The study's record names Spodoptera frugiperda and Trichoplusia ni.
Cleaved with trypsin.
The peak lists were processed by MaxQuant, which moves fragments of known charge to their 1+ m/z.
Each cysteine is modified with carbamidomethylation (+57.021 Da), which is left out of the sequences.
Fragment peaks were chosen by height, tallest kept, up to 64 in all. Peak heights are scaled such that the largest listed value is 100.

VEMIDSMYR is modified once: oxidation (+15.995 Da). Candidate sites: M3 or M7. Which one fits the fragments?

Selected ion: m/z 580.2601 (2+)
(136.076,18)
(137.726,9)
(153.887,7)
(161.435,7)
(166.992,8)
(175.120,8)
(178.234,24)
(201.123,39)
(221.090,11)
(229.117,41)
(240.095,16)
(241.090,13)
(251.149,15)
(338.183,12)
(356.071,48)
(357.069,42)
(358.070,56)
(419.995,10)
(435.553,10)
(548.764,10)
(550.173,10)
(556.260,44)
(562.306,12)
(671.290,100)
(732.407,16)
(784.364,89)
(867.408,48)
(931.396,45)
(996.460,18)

M3 carries the modification: VEM[Oxidation]IDSMYR. The modification must be on M3, not on M7, to fit y4 at 556.260, y5 at 671.290 and y6 at 784.364.

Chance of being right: 0.99
Assigned peaks:
175.120  y1
338.183  y2
556.260  y4
671.290  y5
784.364  y6
931.396  y7
229.117  b2
867.408  y7-CH4SO
201.123  a2
136.076  imm(Y)